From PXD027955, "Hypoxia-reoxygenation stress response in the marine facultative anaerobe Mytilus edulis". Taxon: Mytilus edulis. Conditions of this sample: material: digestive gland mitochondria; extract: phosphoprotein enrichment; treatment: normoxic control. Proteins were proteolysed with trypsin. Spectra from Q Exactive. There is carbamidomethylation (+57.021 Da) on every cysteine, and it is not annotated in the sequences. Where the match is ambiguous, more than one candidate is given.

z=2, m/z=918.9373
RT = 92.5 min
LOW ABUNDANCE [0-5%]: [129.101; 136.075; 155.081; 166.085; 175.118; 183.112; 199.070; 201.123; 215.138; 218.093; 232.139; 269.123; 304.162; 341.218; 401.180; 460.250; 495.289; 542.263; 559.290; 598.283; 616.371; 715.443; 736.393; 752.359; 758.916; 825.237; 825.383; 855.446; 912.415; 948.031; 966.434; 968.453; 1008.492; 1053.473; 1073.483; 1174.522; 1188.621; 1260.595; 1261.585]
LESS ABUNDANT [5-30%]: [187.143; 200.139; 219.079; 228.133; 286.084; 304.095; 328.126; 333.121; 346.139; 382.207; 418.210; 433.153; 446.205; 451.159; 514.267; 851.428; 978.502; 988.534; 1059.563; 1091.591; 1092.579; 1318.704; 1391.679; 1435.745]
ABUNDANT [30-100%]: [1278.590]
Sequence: M(+15.99)ANLLPQSDVATFEER, probability 90%
Mods: oxidation on M1 | Chemical formula: C78H125N21O28S | Precursor mass error: -6.7 ppm | Intensity explained: 57% | Bond coverage: 10 of 15 | Source protein: MTMR10_11_12 (MEDL_19176, A0A8S3RDG2) | Protein's organism: Mytilus edulis | Residues whose order the peaks leave open: M1-A2, P6-Q7, A11-E14
Annotated peaks: 175.12 y1; 304.16 y2; 752.36 y6; 851.43 y7; 966.43 y8; 1053.47 y9; 1278.59 y11; 1391.68 y12; 219.08 b2; 333.12 b3; 446.21 b4; 559.29 b5; 1260.60 y11-H2O; 1261.59 y11-NH3; 155.08 b2-CH4SO; 269.12 b3-CH4SO; 382.21 b4-CH4SO; 495.29 b5-CH4SO; 542.26 b5-NH3; 968.45 b9-H2O; 418.21 a4; 200.14 int. NL-CO; 228.13 int. NL; 341.22 int. NLL; 598.28 int. PQSDVA